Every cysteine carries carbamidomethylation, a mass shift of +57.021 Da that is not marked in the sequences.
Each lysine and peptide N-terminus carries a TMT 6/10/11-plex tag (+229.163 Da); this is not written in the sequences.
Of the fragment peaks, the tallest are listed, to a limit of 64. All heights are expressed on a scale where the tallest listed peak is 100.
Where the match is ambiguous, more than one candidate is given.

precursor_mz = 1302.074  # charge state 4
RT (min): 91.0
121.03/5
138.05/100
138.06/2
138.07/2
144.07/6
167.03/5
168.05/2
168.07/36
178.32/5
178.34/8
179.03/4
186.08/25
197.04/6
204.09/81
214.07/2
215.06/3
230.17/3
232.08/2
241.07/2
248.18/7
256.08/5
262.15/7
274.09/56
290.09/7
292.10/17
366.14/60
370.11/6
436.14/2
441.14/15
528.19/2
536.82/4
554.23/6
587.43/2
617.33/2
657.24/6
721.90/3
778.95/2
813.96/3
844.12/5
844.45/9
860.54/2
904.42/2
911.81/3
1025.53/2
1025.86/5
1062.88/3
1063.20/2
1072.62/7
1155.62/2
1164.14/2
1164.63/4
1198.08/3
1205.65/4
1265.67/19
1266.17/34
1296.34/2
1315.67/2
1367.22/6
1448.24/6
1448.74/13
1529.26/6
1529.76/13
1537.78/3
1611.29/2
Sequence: KLCPDCPLLAPLN(+2876.99)DSR as its M+1 isotope
Estimated confidence: 0.90
Monoisotopic mass: 5203.2493 Da | Cleavages seen: 6 of 15 | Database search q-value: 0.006 | Stretches of unproven order: L2-C3, P4-D5, C6-L8, L9-A10, P11-D14, S15-R16
Identified fragments: 262.15 (y2), 587.43 (b1), 860.54 (b3), 1072.62 (b5), 536.82 (b5++), 721.90 (b8++), 813.96 (b10++), 138.05 (ox HexNAc fragment), 144.07 (ox HexNAc fragment), 168.07 (ox HexNAc-2H2O), 186.08 (ox HexNAc-H2O), 204.09 (ox HexNAc), 274.09 (ox NeuAc-H2O), 290.09 (ox NeuGc-H2O), 292.10 (ox NeuAc), 366.14 (ox HexHexNAc), 528.19 (ox Hex2HexNAc), 657.24 (ox HexHexNAcNeuAc), 844.12 (Y1+++), 911.81 (Y2+++), 1164.14 (Y0++), 1265.67 (Y1++), 1367.22 (Y2++), 1448.24 (Y3++), 1529.26 (Y4++), 230.17 (whole tag), 844.45 (Y1+++ M+1), 1266.17 (Y1++ M+1), 1448.74 (Y3++ M+1), 1529.76 (Y4++ M+1)

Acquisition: Source organism: Homo sapiens. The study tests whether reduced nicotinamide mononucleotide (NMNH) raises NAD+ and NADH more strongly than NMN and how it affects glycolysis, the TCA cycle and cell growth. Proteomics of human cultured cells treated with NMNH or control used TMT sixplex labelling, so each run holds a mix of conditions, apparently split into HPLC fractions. Conditions of this sample: material: cultured cells. Protease: trypsin. Spectra were recorded on Orbitrap Fusion Lumos using HCD fragmentation.